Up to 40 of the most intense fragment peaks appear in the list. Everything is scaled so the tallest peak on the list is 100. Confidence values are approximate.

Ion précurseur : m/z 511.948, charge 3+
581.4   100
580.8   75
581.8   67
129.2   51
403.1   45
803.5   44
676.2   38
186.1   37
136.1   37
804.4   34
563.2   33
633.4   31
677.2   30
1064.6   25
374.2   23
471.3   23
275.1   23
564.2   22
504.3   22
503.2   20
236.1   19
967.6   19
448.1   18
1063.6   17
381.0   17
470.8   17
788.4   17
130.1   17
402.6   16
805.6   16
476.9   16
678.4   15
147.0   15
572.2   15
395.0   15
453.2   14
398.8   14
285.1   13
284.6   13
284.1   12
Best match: GKTSPPYGLETQKK (near certain)
Intensity explained: 44% | Backbone bonds with an ion: 11 of 13 | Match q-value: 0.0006 | Order not shown by the fragments: G1-K2, T3-S4
Assignments:
580.8 y10++
403.1 y3
803.5 y7
186.1 b2
136.1 imm. Y
633.4 y5
374.2 b4
471.3 b5
275.1 y2
504.3 y4
236.1 b5++
1063.6 y9
788.4 b8
402.6 y7++
147.0 y1
395.0 b8++
453.2 b5-H2O
284.6 b6++

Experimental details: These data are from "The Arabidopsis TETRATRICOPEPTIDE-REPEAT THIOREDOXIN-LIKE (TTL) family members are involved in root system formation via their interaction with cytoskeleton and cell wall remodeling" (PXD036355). The material is from Arabidopsis thaliana. Experimental condition: material: seedlings (2-week-old); extract: anti-GFP immunoprecipitate. Protein cleavage by trypsin. Instrument used: Orbitrap Fusion. Expect fragment mass errors of up to 0.5 m/z.